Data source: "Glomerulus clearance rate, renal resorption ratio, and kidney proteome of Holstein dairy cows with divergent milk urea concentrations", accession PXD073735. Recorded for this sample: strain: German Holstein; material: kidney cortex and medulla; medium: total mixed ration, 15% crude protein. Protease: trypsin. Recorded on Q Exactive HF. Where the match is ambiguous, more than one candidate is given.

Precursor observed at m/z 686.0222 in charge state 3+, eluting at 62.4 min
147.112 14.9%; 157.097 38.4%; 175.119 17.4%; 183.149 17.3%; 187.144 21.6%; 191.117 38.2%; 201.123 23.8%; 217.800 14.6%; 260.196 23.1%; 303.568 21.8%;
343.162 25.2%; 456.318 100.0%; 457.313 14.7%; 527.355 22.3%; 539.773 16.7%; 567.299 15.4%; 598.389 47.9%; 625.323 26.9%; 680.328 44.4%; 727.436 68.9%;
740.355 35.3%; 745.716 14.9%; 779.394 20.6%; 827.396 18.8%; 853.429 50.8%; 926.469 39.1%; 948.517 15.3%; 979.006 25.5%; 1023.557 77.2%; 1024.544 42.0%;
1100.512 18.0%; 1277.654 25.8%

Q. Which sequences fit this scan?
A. VGADLSHVFC[+71.0371]TQEAAPVIK (99%)

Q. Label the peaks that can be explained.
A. y1 at 147.112; b2 at 157.097; internal LS at 201.123; y2 at 260.196; b4 at 343.162; y4 at 456.318; y5 at 527.355; y6 at 598.389; b7 at 680.328; y7 at 727.436; b8 at 779.394; b9 at 926.469; y18^2 at 979.006; b10 at 1100.512; y11 at 1277.654